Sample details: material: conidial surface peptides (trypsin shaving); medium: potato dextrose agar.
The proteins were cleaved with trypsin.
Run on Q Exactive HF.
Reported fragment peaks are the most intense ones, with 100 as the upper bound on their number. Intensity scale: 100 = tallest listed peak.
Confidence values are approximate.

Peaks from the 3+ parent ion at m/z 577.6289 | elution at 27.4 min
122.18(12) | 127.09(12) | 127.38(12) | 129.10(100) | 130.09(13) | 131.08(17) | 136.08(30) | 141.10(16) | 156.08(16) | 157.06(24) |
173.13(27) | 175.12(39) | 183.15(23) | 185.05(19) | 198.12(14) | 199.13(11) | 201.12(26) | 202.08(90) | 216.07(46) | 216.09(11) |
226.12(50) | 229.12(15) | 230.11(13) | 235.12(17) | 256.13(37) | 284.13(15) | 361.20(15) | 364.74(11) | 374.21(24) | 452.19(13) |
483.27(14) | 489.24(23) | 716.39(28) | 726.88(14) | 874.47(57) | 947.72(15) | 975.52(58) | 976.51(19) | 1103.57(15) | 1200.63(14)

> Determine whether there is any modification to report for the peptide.
No reportable modification.

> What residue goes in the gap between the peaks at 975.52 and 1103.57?
The residue mass of glutamine (Q) is 128.06, which matches the gap of 128.05.

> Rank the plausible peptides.
SNVETPQTGSLKDQAR, 99%

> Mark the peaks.
202.08 b2; 975.52 y9; 874.47 y8; 175.12 y1; 374.21 y3; 489.24 y4; 185.05 b2-NH3; 284.13 b3-NH3; 1103.57 y10; 1200.63 y11

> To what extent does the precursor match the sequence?
The theoretical value, m/z 577.6271, yields a relative error of +3.1 ppm.

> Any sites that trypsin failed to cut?
Yes, 1; the enzyme did not cut after K12.

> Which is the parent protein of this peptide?
LEM3/CDC50 family protein (Aud_010244, A0A8H3XSE5, Aspergillus udagawae), residues 2 to 17; it is shared, with other genes numbering 1.